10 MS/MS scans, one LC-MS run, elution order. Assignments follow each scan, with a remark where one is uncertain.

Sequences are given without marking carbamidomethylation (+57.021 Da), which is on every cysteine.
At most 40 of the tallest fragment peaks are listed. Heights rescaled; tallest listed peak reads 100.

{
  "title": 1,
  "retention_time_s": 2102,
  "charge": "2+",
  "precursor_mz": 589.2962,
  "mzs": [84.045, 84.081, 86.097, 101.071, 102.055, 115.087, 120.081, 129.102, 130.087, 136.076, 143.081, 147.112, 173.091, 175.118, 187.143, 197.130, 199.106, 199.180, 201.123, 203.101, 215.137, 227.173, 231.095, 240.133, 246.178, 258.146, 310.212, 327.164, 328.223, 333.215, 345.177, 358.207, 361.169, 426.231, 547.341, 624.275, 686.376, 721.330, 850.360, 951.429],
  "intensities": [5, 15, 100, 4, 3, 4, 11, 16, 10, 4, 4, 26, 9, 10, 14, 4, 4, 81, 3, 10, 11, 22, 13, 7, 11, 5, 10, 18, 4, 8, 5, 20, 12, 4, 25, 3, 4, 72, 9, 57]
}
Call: IITEPTSTCR
Probability: 99%
Mass error: -2.6 ppm | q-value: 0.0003
Ion assignments:
m/z 84.045: immonium E-H2O
m/z 86.097: immonium L/I
m/z 102.055: immonium E
m/z 175.118: y1
m/z 187.143: int(IT-CO)
m/z 197.130: int(IT-H2O)
m/z 199.106: int(PT)
m/z 199.180: a2
m/z 203.101: int(TE-CO)
m/z 215.137: int(IT)
m/z 227.173: b2
m/z 231.095: int(TE)
m/z 310.212: b3-H2O
m/z 328.223: b3
m/z 361.169: y6++
m/z 624.275: y5
m/z 721.330: y6
m/z 850.360: y7
m/z 951.429: y8

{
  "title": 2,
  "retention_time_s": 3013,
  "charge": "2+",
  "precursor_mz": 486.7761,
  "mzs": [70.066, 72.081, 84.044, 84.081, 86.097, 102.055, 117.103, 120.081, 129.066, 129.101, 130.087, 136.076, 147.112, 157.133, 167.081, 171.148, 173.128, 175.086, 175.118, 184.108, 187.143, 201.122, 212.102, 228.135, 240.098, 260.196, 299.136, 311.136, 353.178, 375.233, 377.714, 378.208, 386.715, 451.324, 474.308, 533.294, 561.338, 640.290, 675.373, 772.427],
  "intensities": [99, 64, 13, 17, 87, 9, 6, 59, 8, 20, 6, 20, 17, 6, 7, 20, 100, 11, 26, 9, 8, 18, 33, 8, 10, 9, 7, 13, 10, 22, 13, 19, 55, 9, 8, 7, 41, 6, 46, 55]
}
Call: SIPNSVSLR
Probability: 99%
Mass error: -2.4 ppm | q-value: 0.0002
Ion assignments:
m/z 70.066: immonium P
m/z 72.081: immonium V
m/z 86.097: immonium L/I
m/z 173.128: a2
m/z 175.118: y1
m/z 184.108: int(PN-CO)
m/z 201.122: b2
m/z 212.102: int(PN)
m/z 299.136: int(PNS)
m/z 375.233: y3
m/z 377.714: y7-H2O++
m/z 378.208: y7-NH3++
m/z 386.715: y7++
m/z 474.308: y4
m/z 561.338: y5
m/z 675.373: y6
m/z 772.427: y7

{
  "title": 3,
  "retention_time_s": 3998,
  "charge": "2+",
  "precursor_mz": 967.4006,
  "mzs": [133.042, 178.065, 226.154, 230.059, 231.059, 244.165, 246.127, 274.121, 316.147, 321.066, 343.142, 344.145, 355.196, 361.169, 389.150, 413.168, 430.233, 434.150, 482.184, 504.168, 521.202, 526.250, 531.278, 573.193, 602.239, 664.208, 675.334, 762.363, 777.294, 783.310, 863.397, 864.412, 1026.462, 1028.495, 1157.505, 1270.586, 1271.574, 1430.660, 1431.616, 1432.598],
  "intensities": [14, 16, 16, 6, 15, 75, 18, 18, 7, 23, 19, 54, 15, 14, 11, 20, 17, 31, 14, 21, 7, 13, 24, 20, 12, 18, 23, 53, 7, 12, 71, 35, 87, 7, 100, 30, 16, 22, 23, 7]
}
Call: DDLCCIMYTSGSTGEPK
Probability: 99%
Mass error: -1.9 ppm | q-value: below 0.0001
Ion assignments:
m/z 133.042: immonium C(cam)
m/z 226.154: y2-H2O
m/z 231.059: b2
m/z 244.165: y2
m/z 246.127: int(LC-CO)
m/z 274.121: int(LC)
m/z 316.147: a3
m/z 321.066: int(CC)
m/z 344.145: b3
m/z 355.196: y3-H2O
m/z 389.150: int(DLC)
m/z 430.233: y4
m/z 434.150: int(LCC)
m/z 504.168: b4
m/z 531.278: y5
m/z 664.208: b5
m/z 675.334: y7
m/z 762.363: y8
m/z 777.294: b6
m/z 863.397: y9
m/z 1026.462: y10
m/z 1157.505: y11
m/z 1270.586: y12

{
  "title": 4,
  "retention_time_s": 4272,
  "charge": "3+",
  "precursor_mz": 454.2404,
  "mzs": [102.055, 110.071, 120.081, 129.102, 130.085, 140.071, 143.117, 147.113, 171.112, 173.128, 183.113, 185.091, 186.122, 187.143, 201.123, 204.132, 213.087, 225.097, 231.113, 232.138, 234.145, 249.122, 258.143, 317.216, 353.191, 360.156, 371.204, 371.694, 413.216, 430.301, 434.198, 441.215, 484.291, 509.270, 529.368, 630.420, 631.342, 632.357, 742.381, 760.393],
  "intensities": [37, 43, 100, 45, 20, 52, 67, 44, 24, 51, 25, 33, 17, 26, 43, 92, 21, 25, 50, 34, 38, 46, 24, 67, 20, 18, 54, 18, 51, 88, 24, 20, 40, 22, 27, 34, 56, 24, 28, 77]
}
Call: ETLSGLEFLHSK
Probability: 99%
Mass error: -3.0 ppm | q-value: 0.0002
Ion assignments:
m/z 102.055: a1
m/z 110.071: immonium H
m/z 120.081: immonium F
m/z 129.102: y1-H2O
m/z 130.085: y1-NH3
m/z 147.113: y1
m/z 213.087: b2-H2O
m/z 234.145: y2
m/z 258.143: int(LSG)
m/z 353.191: y3-H2O
m/z 371.204: y3
m/z 371.694: y6-H2O++
m/z 484.291: y4
m/z 509.270: y9++
m/z 742.381: y6-H2O
m/z 760.393: y6

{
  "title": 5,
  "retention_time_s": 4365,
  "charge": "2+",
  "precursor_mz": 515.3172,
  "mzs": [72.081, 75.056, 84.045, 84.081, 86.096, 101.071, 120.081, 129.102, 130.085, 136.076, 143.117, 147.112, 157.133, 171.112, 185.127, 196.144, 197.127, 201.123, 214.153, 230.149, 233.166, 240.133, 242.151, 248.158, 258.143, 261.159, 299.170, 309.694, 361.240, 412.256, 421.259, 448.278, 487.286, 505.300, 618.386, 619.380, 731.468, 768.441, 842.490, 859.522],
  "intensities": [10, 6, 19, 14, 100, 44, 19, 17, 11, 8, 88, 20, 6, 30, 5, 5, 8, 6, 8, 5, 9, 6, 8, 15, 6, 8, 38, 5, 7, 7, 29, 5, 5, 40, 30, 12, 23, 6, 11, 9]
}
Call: GIQLIGSLTK
Probability: 99%
Mass error: -3.1 ppm | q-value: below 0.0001
Ion assignments:
m/z 84.045: immonium Q-NH3
m/z 84.081: immonium K-NH3
m/z 86.096: immonium L/I
m/z 101.071: immonium Q
m/z 129.102: y1-H2O
m/z 130.085: y1-NH3
m/z 143.117: a2
m/z 147.112: y1
m/z 171.112: b2
m/z 201.123: int(SL)
m/z 214.153: int(IQ-CO)
m/z 230.149: y2-H2O
m/z 240.133: int(IGS-H2O)
m/z 242.151: int(IQ)
m/z 248.158: y2
m/z 258.143: int(IGS)
m/z 299.170: b3
m/z 309.694: y6++
m/z 361.240: y3
m/z 412.256: b4
m/z 421.259: y8-H2O++
m/z 448.278: y4
m/z 487.286: y5-H2O
m/z 505.300: y5
m/z 618.386: y6
m/z 731.468: y7
m/z 842.490: y8-NH3
m/z 859.522: y8

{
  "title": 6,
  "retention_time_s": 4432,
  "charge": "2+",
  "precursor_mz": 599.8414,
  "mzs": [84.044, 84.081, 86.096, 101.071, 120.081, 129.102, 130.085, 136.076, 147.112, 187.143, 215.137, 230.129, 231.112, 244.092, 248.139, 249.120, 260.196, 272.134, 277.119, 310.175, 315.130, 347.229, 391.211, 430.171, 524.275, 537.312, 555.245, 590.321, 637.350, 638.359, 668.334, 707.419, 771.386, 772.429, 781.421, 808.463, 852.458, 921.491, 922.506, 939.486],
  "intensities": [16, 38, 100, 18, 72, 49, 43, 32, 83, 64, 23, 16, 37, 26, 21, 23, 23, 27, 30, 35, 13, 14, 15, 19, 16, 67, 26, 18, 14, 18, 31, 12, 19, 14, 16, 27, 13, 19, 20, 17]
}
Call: RDPADLLASLK
Probability: 99%
Mass error: -2.9 ppm | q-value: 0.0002
Ion assignments:
m/z 84.081: immonium K-NH3
m/z 86.096: immonium L/I
m/z 129.102: y1-H2O
m/z 130.085: y1-NH3
m/z 147.112: y1
m/z 260.196: y2
m/z 272.134: b2
m/z 347.229: y3
m/z 391.211: b7++
m/z 555.245: b5
m/z 668.334: b6
m/z 781.421: b7
m/z 852.458: b8
m/z 939.486: b9

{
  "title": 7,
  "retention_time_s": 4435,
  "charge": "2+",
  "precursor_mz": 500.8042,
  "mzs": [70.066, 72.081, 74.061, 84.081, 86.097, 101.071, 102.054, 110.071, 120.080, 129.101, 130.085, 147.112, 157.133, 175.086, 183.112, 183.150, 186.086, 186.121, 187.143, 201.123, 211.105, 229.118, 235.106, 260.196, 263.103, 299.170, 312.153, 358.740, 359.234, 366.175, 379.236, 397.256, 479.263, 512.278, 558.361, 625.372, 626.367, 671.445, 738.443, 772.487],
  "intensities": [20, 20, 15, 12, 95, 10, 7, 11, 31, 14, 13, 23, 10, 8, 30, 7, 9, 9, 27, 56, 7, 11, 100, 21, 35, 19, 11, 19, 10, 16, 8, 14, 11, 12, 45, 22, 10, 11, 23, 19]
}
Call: EVTIANIIK
Probability: 99%
Mass error: -2.6 ppm | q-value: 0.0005
Ion assignments:
m/z 72.081: immonium V
m/z 74.061: immonium T
m/z 84.081: immonium K-NH3
m/z 86.097: immonium L/I
m/z 102.054: a1
m/z 129.101: y1-H2O
m/z 130.085: y1-NH3
m/z 147.112: y1
m/z 201.123: a2
m/z 211.105: b2-H2O
m/z 229.118: b2
m/z 260.196: y2
m/z 299.170: int(IAN)
m/z 312.153: b3-H2O
m/z 558.361: y5
m/z 671.445: y6
m/z 772.487: y7

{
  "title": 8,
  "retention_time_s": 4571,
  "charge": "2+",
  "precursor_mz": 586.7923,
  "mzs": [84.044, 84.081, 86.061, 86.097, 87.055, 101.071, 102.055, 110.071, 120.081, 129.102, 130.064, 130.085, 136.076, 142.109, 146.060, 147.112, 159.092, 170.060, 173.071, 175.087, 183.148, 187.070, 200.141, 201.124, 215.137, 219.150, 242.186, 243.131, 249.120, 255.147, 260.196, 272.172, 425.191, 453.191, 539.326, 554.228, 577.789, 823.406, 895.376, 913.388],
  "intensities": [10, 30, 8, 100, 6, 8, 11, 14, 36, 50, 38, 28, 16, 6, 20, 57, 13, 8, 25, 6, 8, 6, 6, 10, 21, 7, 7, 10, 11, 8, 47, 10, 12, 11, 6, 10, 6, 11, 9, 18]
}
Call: [Gln->pyro-Glu]-QFGHTMLDIK
Probability: 90%
Mass error: +0.4 ppm | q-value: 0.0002
Ion assignments:
m/z 84.044: a1
m/z 84.081: immonium K-NH3
m/z 86.097: immonium L/I
m/z 101.071: immonium Q
m/z 110.071: immonium H
m/z 120.081: immonium F
m/z 129.102: y1-H2O
m/z 130.085: y1-NH3
m/z 147.112: y1
m/z 242.186: y2-H2O
m/z 260.196: y2
m/z 425.191: a4
m/z 453.191: b4
m/z 554.228: b5
m/z 577.789: parent-H2O++
m/z 895.376: b8-H2O
m/z 913.388: b8

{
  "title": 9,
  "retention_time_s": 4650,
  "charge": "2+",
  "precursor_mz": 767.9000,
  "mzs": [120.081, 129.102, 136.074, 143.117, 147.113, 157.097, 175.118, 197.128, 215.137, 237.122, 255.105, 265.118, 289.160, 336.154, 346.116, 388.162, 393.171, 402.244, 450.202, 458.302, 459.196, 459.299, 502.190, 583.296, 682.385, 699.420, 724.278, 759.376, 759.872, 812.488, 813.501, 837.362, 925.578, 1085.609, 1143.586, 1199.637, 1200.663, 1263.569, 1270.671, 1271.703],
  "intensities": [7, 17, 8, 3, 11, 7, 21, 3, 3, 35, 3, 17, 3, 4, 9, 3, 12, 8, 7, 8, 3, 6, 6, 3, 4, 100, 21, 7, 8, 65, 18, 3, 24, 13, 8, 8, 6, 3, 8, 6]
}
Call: TYANCIIPTVINR
Probability: 90%
Mass error: -7.7 ppm | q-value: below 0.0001
Ion assignments:
m/z 136.074: immonium Y
m/z 175.118: y1
m/z 237.122: a2
m/z 265.118: b2
m/z 289.160: y2
m/z 336.154: b3
m/z 346.116: int(ANC)
m/z 388.162: int(NCI)
m/z 402.244: y3
m/z 450.202: b4
m/z 459.196: int(ANCI)
m/z 682.385: y6-NH3
m/z 699.420: y6
m/z 759.376: parent-NH3++
m/z 759.872: parent-NH3++ M+1
m/z 812.488: y7
m/z 925.578: y8
m/z 1085.609: y9
m/z 1199.637: y10
m/z 1270.671: y11

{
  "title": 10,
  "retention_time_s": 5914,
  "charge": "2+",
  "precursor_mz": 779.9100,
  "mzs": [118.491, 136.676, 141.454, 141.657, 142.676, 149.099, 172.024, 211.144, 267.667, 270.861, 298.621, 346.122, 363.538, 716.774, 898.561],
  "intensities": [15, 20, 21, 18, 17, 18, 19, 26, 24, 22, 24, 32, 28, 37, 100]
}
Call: ETDVSEPIIDLLSK
Probability: 60%
Not ruled out: none of these (40%)
Ion assignments:
m/z 346.122: b3
m/z 898.561: y8

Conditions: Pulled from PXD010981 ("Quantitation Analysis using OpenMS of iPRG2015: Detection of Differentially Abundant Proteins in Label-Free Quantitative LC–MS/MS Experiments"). The sample was sourced from Saccharomyces cerevisiae. Protein cleavage by trypsin. The measurements used Q Exactive as the mass spectrometer and HCD for fragmentation.